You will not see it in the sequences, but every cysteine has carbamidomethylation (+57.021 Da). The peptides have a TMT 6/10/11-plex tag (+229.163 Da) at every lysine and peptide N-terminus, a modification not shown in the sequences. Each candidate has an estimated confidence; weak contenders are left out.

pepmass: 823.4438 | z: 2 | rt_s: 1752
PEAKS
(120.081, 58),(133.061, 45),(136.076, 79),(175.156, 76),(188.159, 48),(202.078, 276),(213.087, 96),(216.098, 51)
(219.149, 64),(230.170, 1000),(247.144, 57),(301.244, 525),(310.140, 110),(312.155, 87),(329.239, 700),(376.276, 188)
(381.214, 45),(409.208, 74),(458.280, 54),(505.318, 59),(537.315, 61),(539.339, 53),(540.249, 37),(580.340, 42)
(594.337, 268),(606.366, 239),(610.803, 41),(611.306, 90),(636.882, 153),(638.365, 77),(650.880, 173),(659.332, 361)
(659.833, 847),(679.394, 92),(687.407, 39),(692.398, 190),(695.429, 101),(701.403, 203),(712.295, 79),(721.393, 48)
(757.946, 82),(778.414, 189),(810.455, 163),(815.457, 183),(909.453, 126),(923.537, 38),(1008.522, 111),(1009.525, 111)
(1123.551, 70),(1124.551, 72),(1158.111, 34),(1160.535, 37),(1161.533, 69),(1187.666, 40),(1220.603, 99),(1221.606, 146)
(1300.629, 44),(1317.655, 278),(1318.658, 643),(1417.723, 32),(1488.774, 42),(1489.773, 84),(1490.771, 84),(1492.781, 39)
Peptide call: VPPDVMGDTEK - 99%
Chemical formula: C66[13C]8H122N14[15N]2O23S; Calculated mass: 1644.8799 Da; Precursor mass error: -4.1 ppm; Matched intensity: 49%; Cleavages seen: 10 of 10; Cleavage: one end was not made by the enzyme; Order not fixed by the main ion series: none
Fragment annotation:
230.17,whole tag
301.24,a_1
310.14,internal PPD
312.16,internal PDV
329.24,b_1
376.28,y_1
409.21,internal PPDV
505.32,y_2
540.25,internal PPDVM
606.37,y_3
610.80,y_9++
638.37,b_4
659.33,y_10++
721.39,y_4
778.41,y_5
909.45,y_6
1008.52,y_7
1009.53,y_7 13C
1123.55,y_8
1124.55,y_8 13C
1220.60,y_9
1221.61,y_9 13C
1300.63,y_10-NH3
1317.66,y_10

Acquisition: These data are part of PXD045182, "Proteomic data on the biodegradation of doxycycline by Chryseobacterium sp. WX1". The origin of the sample is Chryseobacterium sp. P567. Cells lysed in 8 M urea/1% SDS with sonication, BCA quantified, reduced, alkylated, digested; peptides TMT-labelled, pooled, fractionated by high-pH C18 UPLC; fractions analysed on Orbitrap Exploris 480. Conditions of this sample: strain: WX1; material: cells; time: 24 h; medium: doxycycline degradation medium. Proteolytic enzyme: trypsin. Spectra from Orbitrap Exploris 480, fragmentation method HCD.